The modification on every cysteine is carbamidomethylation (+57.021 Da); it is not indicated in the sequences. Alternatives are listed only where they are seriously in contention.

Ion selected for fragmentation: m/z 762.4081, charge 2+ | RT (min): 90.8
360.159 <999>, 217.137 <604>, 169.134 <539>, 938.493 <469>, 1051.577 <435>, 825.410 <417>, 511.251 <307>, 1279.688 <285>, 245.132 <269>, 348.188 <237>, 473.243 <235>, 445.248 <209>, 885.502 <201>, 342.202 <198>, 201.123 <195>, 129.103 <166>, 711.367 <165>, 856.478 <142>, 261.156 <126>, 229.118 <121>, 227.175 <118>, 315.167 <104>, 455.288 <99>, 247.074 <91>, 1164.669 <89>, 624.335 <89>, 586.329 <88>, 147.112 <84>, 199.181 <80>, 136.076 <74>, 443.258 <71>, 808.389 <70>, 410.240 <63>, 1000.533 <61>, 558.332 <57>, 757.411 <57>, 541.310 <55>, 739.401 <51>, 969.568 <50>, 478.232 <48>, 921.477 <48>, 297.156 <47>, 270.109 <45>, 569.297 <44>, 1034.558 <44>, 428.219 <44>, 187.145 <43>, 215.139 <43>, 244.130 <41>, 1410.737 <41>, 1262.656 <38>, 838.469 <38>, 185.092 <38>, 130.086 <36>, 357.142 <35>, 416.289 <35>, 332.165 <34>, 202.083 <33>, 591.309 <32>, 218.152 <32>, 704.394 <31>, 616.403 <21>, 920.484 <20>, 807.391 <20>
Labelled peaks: b3 at 360.16 | a2 at 217.14 | y8 at 938.49 | y9 at 1051.58 | y7 at 825.41 | y4 at 511.25 | y11 at 1279.69 | b2 at 245.13 | y3 at 348.19 | b4 at 473.24 | a4 at 445.25 | int. DIL at 342.20 | int. SL at 201.12 | y1-H2O at 129.10 | y6 at 711.37 | y2 at 261.16 | int. DI at 229.12 | int. IL at 227.18 | int. INS at 315.17 | int. DILI at 455.29 | int. MD at 247.07 | y10 at 1164.67 | y5 at 624.34 | b5 at 586.33 | y1 at 147.11 | int. IL-CO at 199.18 | Y immonium at 136.08 | y7-NH3 at 808.39 | a5 at 558.33 | int. NSLY at 478.23 | int. INS-H2O at 297.16 | y9-NH3 at 1034.56 | y2-NH3 at 244.13 | y12 at 1410.74 | y11-NH3 at 1262.66 | y1-NH3 at 130.09 | a3 at 332.17 | int. NS at 202.08 | y8-H2O at 920.48
Putative IDs: {"LMDILINSLYSNK": 0.99}
Molecular formula: C68H114N16O21S | Monoisotopic mass: 1522.8065 Da | Error: -3.2 ppm | Backbone bonds with an ion: 12 of 12 | Source protein: Endoplasmin homolog (LOC101265819, A0A3Q7GBI5) | Location: 89-101 | Taxon: Solanum lycopersicum
Further peaks fit a co-eluting peptide: KLEELGSVLTTLDPGDSIVVAK (3+, m/z 762.09): y2 at 218.15 | y4 at 416.29 | y6 at 616.40 | b7 at 757.41 | b8 at 856.48 | y9 at 885.50 | b9 at 969.57 | y10 at 1000.53

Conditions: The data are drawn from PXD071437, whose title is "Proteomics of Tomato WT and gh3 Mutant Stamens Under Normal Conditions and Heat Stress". Organism of origin: Solanum lycopersicum. Sample conditions: strain: Micro-Tom; material: stamens from 10 mm floral buds. Digestion enzyme: trypsin. These spectra were measured on Q Exactive.